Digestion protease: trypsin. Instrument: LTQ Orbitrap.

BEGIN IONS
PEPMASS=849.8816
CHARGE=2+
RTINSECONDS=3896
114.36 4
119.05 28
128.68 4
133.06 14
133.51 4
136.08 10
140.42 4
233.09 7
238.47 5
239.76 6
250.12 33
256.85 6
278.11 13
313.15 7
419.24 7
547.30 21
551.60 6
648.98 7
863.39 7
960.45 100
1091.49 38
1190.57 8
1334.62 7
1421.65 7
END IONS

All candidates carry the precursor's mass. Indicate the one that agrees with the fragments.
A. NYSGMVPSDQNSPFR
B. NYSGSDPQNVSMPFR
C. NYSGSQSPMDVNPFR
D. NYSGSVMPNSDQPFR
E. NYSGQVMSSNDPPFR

Answer: D
b and y ions with a match: 5 for A, 5 for B, 5 for C, 9 for D and 4 for E.

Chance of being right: 99%
Matched peaks: {"419.24": "y3", "547.30": "y4", "863.39": "y7", "960.45": "y8", "1091.49": "y9", "1190.57": "y10", "1334.62": "y12", "1421.65": "y13", "278.11": "b2", "250.12": "a2", "136.08": "imm(Y)"}